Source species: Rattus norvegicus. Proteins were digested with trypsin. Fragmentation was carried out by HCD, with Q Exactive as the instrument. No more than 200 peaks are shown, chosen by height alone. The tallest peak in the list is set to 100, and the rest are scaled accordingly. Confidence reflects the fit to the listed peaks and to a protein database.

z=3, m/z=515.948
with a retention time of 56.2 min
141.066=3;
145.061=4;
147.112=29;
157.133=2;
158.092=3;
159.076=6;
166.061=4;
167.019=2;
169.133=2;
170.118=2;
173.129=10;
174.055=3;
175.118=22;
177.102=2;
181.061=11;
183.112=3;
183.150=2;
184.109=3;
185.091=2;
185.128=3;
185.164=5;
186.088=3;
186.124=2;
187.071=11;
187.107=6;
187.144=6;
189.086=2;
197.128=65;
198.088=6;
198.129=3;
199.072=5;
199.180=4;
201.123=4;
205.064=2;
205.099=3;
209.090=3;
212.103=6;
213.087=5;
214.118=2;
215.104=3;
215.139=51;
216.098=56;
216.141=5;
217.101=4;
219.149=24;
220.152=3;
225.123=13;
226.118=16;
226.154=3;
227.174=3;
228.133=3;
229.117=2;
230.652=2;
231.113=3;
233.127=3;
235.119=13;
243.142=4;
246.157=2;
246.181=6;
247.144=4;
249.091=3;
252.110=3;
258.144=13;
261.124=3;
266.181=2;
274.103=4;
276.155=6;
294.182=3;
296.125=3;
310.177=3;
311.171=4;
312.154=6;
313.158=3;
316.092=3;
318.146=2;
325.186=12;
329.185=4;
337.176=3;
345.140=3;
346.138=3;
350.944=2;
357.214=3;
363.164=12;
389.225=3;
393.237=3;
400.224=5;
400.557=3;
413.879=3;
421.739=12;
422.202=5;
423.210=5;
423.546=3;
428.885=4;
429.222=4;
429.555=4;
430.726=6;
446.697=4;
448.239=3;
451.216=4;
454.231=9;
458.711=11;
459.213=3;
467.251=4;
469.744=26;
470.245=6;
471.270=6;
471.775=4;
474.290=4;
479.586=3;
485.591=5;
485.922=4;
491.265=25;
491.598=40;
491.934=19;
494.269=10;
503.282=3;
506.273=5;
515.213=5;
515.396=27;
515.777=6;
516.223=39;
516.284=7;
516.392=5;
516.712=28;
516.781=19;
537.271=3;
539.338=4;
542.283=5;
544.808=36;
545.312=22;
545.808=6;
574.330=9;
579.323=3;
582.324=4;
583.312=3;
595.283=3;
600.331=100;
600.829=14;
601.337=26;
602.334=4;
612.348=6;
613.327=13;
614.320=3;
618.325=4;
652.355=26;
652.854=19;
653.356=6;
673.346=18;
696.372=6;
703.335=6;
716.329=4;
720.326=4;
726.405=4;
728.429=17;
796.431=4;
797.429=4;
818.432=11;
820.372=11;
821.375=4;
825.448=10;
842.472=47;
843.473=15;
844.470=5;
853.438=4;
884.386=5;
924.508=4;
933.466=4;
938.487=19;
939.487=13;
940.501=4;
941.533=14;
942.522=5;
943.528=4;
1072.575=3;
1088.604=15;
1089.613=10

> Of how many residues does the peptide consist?
It contains 13 residues.

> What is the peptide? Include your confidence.
* EISQFVNKPNLEK: almost certain, 99%

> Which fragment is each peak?
147.112  y1
215.139  a2
216.141  a2 13C
225.123  b2-H2O
243.142  y4-H2O^2
258.144  y2-H2O
276.155  y2
312.154  b3-H2O
313.158  b3-H2O 13C
325.186  internal PNL
363.164  internal SQF
421.739  y7^2
454.231  internal PNLE
471.270  y8^2
471.775  y8^2 13C
503.282  y4
544.808  y9^2
545.312  y9^2 13C
582.324  y5-H2O
583.312  y5-NH3
600.331  y5
601.337  y5 13C
652.355  y11^2
652.854  y11^2 13C
653.356  y11^2 13C2
728.429  y6
825.448  y7-NH3
842.472  y7
843.473  y7 13C
844.470  y7 13C2
924.508  y8-NH3
941.533  y8
1088.604  y9
1089.613  y9 13C

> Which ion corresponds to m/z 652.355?
Ion: y11^2. m/z: 652.355. Corresponds to the last 11 residues (SQFVNKPNLEK), charge 2+.

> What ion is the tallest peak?
m/z 600.331 represents y5, namely the last 5 residues (PNLEK), charge 1+.

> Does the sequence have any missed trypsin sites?
The peptide contains none.

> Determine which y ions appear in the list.
y1, y2, y4, y5, y6, y7, y8, y9 and y11.